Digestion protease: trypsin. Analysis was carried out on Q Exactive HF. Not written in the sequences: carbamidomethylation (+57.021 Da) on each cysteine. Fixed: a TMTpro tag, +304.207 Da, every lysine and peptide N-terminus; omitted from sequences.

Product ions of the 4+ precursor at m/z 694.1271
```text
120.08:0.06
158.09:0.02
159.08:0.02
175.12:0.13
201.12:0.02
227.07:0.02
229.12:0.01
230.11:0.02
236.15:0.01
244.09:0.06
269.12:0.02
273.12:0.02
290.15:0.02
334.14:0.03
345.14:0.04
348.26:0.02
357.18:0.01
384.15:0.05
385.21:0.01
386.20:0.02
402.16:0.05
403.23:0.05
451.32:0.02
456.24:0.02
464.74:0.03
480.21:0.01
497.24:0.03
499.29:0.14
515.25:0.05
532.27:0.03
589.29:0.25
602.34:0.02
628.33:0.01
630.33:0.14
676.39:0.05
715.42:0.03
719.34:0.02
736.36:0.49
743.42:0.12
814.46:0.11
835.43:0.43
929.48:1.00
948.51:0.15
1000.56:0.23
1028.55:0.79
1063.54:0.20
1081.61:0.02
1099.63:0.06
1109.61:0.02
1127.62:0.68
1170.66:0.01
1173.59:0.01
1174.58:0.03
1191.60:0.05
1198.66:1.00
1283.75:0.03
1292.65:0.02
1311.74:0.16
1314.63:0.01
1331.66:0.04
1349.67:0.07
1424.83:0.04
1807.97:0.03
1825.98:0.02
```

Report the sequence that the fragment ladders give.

Precursor (4+) at m/z 694.1271: neutral mass 2772.479 Da.

The y series is read from the C-terminus and starts from water plus a proton (19.018):
y1 175.12: +156.10 = R
y2 290.15: +115.03 = D
y3 403.23: +113.08 = L/I
y4 532.27: +129.04 = E
y5 589.29: +57.02 = G
y6 736.36: +147.07 = F
y7 835.43: +99.07 = V
y8 948.51: +113.08 = L/I
y9 1063.54: +115.03 = D
y10 1191.60: +128.06 = Q
y11 1292.65: +101.05 = T
y12 1349.67: +57.02 = G
Gap from the last y ion to MH+: 1423.82 = a gap (residues unknown)

Here is the b series, read from the N-terminus and starting from a proton (1.007):
b2 499.29: +498.28 = a gap (could be G + H, after taking off the terminal +304.21, in either order)
b3 630.33: +131.04 = M
b4 743.42: +113.09 = L/I
b5 814.46: +71.04 = A
b6 929.48: +115.02 = D
b7 1028.55: +99.07 = V
b8 1127.62: +99.07 = V
b9 1198.66: +71.04 = A
b10 1311.74: +113.08 = L/I
b11 1424.83: +113.09 = L/I
b 1825.98: +401.15 = a gap (residues unknown)

Reading, N- to C-terminus: [498.28]MLADVVALLGTQDLVFGELDR (unresolved stretches are given as masses). Mass does not tell L from I, so L stands for either.

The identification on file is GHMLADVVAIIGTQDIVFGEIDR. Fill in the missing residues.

The gap of 498.28 is [TMTpro]-GH, calculated 498.288.
The whole peptide comes to 2772.480 Da, against 2772.479 measured.

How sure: very high
Peak assignments:
175.12 → y1
290.15 → y2
403.23 → y3
532.27 → y4
589.29 → y5
736.36 → y6
835.43 → y7
948.51 → y8
1063.54 → y9
1191.60 → y10
1292.65 → y11
1349.67 → y12
499.29 → b2
630.33 → b3
743.42 → b4
814.46 → b5
929.48 → b6
1028.55 → b7
1127.62 → b8
1198.66 → b9
1311.74 → b10
1424.83 → b11
1825.98 → b15
158.09 → y1-NH3
273.12 → y2-NH3
386.20 → y3-NH3
515.25 → y4-NH3
719.34 → y6-NH3
1173.59 → y10-H2O
1174.58 → y10-NH3
1331.66 → y12-H2O
456.24 → b6-H2O 2+
1109.61 → b8-H2O
1807.97 → b15-H2O
602.34 → a3
715.42 → a4
1000.56 → a7
1099.63 → a8
1170.66 → a9
1283.75 → a10
159.08 → GT internal
201.12 → DI-CO internal
229.12 → DI internal
230.11 → TQ internal
244.09 → QD internal
334.14 → FGE internal
345.14 → TQD internal
357.18 → QDI internal
385.21 → ADVV internal
402.16 → GTQD internal
120.08 → immonium F